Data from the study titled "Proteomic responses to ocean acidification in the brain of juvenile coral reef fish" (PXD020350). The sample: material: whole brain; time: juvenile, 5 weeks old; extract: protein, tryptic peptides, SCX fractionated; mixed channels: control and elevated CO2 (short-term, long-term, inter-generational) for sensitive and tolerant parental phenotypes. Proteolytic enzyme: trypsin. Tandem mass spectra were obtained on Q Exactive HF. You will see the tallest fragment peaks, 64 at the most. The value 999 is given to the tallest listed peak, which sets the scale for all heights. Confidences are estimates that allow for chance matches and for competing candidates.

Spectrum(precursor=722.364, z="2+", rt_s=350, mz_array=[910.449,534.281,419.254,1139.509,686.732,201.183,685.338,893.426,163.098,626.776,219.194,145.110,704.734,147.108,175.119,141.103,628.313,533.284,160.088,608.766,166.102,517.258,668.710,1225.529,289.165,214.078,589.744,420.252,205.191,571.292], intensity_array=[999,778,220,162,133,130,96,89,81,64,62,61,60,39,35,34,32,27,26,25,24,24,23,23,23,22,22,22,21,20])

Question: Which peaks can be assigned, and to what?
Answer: y(1) (175.119), y(3) (289.165), y(6) (571.292), y(7) (628.313), y(8) (685.338), y(10) (910.449), b(1) (419.254), b(2) (534.281), y(10)-NH3 (893.426), b(2)-NH3 (517.258)

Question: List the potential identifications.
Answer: (itraq8)-NDPQGGPGQGGR
Confidence: near certain, 99%

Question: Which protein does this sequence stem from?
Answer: small monomeric GTPase (A0A3Q1FL43), residues 186 to 197.

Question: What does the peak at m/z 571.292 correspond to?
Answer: That's y(6) at m/z 571.292, in other words the last 6 residues (PGQGGR), charge 1+.